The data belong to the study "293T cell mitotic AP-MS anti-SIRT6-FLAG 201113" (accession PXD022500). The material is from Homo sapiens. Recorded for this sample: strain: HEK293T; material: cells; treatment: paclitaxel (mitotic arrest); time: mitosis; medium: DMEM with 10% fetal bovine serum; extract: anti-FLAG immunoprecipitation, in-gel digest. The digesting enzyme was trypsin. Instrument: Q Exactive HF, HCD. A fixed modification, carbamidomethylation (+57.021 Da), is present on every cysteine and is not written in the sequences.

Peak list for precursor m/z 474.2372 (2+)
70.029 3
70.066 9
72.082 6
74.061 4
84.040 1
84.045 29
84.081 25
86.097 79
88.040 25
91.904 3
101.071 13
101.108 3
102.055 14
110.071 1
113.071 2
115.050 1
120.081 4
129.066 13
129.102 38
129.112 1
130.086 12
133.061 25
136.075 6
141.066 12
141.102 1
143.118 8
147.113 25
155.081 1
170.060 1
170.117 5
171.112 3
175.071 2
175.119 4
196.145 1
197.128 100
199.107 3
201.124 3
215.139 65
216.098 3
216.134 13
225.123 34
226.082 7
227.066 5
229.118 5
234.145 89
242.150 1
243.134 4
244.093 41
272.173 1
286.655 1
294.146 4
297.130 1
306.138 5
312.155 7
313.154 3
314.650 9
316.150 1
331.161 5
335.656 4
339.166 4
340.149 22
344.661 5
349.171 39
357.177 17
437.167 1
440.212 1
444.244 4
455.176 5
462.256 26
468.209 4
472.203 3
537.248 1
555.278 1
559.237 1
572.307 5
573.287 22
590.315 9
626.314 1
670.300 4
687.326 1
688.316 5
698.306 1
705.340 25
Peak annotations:
84.045: imm(E-18)
84.081: imm(K-17)
86.097: imm(L/I)
88.040: imm(D)
101.071: imm(Q)
101.108: imm(K)
102.055: a1
129.102: y1-18
130.086: y1-17
147.113: y1
201.124: internal LD-28
215.139: a2
216.098: internal DQ-28
216.134: y2-18
225.123: b2-18
229.118: internal LD
234.145: y2
242.150: internal QL
243.134: b2
244.093: internal DQ
286.655: y5-18^2
316.150: internal LDS
331.161: y3-18
340.149: b3-18
344.661: y6-17^2
349.171: y3
357.177: internal LDQ
444.244: y4-18
462.256: y4
468.209: b4-18
472.203: internal DQLD
572.307: y5-18
573.287: y5-17
590.315: y5
687.326: y6-18
688.316: y6-17
705.340: y6
Peptide call: ELDQLDSK, probability 0.99
Modified residues: none | Formula: C39H66N10O17 | Mass error: -0.9 ppm | Cleavages seen: 6 of 7 | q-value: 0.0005 | From protein: Pre-mRNA cleavage complex 2 protein Pcf11 (PCF11, O94913) | Protein positions: 356-363